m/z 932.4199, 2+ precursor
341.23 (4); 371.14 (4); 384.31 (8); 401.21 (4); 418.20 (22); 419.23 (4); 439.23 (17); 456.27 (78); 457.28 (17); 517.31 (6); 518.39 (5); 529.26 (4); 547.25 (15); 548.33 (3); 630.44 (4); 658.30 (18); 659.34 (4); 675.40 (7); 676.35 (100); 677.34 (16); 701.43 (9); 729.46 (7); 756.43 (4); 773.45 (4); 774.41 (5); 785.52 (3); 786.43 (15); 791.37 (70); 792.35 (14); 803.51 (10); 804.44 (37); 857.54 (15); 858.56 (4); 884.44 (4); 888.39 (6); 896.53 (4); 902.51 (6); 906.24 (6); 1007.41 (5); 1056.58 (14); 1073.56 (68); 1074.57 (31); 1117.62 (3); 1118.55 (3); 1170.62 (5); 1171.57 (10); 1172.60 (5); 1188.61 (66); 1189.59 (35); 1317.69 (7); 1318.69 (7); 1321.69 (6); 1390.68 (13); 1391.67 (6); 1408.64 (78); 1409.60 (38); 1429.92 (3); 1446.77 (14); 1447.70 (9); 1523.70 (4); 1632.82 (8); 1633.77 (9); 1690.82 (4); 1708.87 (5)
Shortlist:
1) RIADSSVQTDDEEGEGR - 99%
Calculated mass: 1862.8242 Da; Error: +0.5 ppm; Bonds covered: 11 of 16; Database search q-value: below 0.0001; Order not shown by the fragments: R1-A3, T9-D10, G14-E15, G16-R17
Fragment annotation: b3 (341.23); y4-NH3 (401.21); y4 (418.20); y4 M+1 (419.23); b4-NH3 (439.23); b4 (456.27); b4 M+1 (457.28); y5-H2O (529.26); y5 (547.25); y5 M+1 (548.33); b6 (630.44); y6-H2O (658.30); y6 (676.35); y6 M+1 (677.34); a7 (701.43); b7 (729.46); y7-H2O (773.45); y7-NH3 (774.41); y7 (791.37); y7 M+1 (792.35); b8 (857.54); b8 M+1 (858.56); y8-H2O (888.39); y9 (1007.41); b10-NH3 (1056.58); b10 (1073.56); b10 M+1 (1074.57); y10-H2O (1117.62); b11-H2O (1170.62); b11-NH3 (1171.57); b11-NH3 M+1 (1172.60); b11 (1188.61); b11 M+1 (1189.59); b12 (1317.69); b12 M+1 (1318.69); y12 (1321.69); y13-H2O (1390.68); y13 (1408.64); y13 M+1 (1409.60); b13 (1446.77); b13 M+1 (1447.70); y14 (1523.70); b15 (1632.82); b15 M+1 (1633.77); y16-NH3 (1690.82)

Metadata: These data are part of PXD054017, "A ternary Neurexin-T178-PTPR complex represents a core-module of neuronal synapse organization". The study's record names Mus musculus and Rattus norvegicus. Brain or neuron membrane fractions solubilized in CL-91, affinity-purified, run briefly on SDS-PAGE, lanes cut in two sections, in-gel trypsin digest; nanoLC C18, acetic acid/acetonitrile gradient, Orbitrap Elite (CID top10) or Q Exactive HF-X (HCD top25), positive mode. The sample was digested using trypsin. Fragment m/z values are accurate only to about 0.5.